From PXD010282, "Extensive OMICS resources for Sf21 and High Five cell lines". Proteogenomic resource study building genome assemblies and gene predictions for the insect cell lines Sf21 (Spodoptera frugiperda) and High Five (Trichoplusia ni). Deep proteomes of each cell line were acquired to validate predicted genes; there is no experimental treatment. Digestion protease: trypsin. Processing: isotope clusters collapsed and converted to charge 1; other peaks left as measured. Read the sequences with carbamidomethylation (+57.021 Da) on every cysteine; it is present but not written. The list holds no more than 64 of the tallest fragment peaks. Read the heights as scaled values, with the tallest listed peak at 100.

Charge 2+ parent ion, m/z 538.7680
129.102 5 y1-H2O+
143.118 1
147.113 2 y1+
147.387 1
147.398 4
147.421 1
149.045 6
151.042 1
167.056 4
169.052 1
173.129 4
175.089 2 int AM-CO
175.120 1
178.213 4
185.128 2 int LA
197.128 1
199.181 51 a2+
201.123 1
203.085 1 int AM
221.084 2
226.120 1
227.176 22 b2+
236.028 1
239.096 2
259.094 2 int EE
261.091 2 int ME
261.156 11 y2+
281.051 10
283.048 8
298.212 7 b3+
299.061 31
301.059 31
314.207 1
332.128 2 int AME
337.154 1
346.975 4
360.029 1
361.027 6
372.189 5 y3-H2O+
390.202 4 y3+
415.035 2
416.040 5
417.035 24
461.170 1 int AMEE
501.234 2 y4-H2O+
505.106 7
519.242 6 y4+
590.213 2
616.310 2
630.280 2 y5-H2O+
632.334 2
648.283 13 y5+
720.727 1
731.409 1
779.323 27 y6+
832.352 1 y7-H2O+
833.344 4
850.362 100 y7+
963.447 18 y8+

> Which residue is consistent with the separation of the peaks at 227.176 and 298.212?
Spacing 71.036 -> alanine (A), residue mass 71.037.

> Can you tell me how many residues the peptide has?
9 residues long.

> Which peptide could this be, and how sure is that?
{"LLAMEEENK": 0.99}